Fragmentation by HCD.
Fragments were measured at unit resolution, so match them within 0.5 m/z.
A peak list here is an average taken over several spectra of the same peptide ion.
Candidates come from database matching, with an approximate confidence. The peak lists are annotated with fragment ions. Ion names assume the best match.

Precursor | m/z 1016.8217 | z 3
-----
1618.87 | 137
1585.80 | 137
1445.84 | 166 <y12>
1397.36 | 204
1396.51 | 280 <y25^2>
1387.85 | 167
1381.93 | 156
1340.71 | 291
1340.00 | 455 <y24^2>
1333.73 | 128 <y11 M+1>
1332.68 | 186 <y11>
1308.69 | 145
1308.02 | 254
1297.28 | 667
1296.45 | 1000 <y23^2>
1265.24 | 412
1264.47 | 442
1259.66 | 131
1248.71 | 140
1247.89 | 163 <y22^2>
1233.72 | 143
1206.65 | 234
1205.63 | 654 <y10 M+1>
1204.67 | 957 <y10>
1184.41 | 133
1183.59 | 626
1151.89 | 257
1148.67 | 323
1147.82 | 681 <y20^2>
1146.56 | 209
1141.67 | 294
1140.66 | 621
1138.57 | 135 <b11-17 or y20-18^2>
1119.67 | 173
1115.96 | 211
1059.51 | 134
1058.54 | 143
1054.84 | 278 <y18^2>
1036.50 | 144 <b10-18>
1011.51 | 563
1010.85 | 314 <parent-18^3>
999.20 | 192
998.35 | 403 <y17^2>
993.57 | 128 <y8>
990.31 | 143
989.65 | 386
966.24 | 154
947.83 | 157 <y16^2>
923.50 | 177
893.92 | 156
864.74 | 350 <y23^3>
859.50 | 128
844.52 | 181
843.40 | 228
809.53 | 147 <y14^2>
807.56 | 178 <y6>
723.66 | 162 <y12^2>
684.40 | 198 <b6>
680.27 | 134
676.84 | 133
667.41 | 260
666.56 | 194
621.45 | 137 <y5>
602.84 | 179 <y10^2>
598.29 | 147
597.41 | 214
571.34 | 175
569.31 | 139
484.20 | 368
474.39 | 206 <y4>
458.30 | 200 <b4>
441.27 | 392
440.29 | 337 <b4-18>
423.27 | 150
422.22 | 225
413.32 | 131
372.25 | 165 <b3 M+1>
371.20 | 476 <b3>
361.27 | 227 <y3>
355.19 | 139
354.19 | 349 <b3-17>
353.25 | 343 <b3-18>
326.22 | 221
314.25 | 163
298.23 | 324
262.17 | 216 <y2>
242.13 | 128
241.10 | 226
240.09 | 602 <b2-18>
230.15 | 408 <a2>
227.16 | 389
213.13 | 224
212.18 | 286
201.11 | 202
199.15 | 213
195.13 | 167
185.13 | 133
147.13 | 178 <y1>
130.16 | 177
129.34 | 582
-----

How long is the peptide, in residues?
Peptide length = 27 residues.

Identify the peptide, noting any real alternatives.
QEISPEAGEITFEGDLKPNGEWM[Oxidation]LVDK
Conf.: 98%
Could also be: n/a

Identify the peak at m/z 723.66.
That's y12^2 at m/z 723.66, in other words the last 12 residues (LKPNGEWMLVDK), charge 2+.

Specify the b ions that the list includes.
b3, b4 and b6.

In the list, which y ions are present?
y1, y2, y3, y4, y5, y6, y8, y10, y11, y12, y14, y16, y17, y18, y20, y22, y23, y24 and y25.

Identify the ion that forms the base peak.
The m/z 1296.45 peak is y23^2, meaning the last 23 residues (PEAGEITFEGDLKPNGEWMLVDK), charge 2+.